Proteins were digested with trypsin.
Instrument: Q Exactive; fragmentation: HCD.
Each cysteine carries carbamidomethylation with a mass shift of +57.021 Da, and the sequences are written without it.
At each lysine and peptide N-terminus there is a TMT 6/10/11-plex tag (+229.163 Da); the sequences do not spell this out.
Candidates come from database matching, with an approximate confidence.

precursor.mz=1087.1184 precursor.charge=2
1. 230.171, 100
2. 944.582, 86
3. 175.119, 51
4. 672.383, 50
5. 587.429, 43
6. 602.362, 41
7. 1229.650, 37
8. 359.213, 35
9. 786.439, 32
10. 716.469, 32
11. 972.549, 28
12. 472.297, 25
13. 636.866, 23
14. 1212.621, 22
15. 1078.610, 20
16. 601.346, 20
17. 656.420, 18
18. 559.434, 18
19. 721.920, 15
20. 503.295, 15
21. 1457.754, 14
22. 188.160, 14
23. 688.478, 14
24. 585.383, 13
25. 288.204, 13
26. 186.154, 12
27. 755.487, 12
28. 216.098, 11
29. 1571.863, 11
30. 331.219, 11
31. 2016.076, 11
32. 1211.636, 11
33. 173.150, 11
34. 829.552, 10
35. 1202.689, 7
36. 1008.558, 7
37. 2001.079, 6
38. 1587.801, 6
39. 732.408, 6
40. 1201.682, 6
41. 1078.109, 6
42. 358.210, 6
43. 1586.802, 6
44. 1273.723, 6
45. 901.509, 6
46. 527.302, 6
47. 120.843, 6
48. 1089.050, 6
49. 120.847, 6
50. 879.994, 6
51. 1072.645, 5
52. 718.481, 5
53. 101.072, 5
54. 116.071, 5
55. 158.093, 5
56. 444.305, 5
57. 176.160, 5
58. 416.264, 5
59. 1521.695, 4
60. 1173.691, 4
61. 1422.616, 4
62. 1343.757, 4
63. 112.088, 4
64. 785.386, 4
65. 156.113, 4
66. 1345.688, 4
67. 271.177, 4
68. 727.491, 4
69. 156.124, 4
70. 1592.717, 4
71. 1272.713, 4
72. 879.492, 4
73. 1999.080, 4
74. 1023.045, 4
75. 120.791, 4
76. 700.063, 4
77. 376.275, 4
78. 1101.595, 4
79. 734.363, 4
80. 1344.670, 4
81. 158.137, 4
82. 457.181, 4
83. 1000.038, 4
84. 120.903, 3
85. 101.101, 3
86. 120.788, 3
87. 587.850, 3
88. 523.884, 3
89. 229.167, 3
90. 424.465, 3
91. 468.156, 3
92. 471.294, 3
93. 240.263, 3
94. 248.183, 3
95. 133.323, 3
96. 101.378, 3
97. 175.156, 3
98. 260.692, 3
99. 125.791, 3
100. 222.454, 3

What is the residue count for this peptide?
A total of 15 residues.

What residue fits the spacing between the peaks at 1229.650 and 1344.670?
Measured gap 115.020 versus residue mass 115.027: a match to aspartate (D).

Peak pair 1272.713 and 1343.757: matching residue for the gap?
Between the peaks lies a gap of 71.044, matching alanine (A), for which the residue mass is 71.037.

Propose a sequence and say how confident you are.
- KEIDQEAAVEVSQLR [firm, 99%]

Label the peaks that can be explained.
101.072: Q immonium
112.088: R-NH3 immonium
158.093: y1-NH3+
175.119: y1+
216.098: int SQ
230.171: tag ion
271.177: y2-NH3+
288.204: y2+
416.264: y3+
503.295: y4+
559.434: a1+
587.429: b1+
602.362: y5+
636.866: b7++
672.383: b8++
688.478: a2+
716.469: b2+
721.920: b9++
785.386: y14-NH3++
786.439: b10++
829.552: b3+
879.492: b12++
879.994: b12++ isotope
901.509: y8+
944.582: b4+
972.549: y9+
1072.645: b5+
1078.109: p-H2O++
1078.610: p-NH3++
1101.595: y10+
1173.691: a6+
1201.682: b6+
1202.689: b6+ isotope
1211.636: y11-H2O+
1212.621: y11-NH3+
1229.650: y11+
1272.713: b7+
1273.723: b7+ isotope
1343.757: b8+
1344.670: y12+
1457.754: y13+
1571.863: b10+
1586.802: y14+
1587.801: y14+ isotope

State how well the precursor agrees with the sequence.
Expected m/z 1087.1151; deviation +3.1 ppm.